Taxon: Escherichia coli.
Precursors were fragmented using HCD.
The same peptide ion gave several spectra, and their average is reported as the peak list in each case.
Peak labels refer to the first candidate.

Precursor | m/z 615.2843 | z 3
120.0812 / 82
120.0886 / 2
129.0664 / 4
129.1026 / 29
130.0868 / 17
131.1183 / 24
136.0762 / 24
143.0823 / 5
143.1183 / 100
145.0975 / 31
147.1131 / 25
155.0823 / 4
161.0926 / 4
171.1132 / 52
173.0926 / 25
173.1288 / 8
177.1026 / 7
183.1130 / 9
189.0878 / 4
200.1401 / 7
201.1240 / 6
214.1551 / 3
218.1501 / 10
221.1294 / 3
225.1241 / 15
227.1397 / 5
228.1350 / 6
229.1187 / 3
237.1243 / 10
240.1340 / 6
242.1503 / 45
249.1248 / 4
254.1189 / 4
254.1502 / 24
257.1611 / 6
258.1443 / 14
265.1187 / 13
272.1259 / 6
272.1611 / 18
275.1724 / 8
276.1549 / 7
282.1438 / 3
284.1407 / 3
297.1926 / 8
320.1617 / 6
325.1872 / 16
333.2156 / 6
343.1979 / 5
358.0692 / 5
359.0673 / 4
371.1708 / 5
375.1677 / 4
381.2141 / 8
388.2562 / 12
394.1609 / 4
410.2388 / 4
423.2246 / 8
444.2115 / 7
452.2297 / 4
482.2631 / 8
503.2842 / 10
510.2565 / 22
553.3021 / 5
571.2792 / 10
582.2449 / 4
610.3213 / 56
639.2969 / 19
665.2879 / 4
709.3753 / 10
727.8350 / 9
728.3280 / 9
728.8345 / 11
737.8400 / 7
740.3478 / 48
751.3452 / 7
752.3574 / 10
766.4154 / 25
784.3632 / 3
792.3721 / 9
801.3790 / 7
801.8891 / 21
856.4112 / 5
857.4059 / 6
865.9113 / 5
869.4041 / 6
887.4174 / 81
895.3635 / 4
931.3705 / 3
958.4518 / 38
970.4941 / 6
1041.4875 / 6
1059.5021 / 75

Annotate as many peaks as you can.
* 147.1131 = y1 +K
* 218.1501 = y2 +A
* 381.2141 = y3 +Y
* 482.2631 = y4 +T
* 553.3021 = y5 +A
* 610.3213 = y6 +G
* 766.4154 = y8 +GV
* 970.4941 = y10 +GF
* 189.0878 = b2 +ST
* 582.2449 = b5 +TYE
* 931.3705 = b8 +YEG
* 129.1026 = y1-H2O
* 130.0868 = y1-NH3
* 200.1401 = y2-H2O
* 201.1240 = y2-NH3
* 272.1259 = b3-H2O
* 161.0926 = a2
* 228.1350 = internal-VGA
* 394.1609 = internal-TYE
* 120.0812 = F immonium
* 136.0762 = Y immonium

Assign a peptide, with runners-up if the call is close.
1. STTYEYEGFGVGATYAK (almost certain)

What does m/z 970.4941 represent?
The peak at m/z 970.4941 is assigned to y10, which represents the last 10 residues (GFGVGATYAK), charge 1+.

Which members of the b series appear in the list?
b2, b5 and b8.

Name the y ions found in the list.
y1, y2, y3, y4, y5, y6, y8 and y10.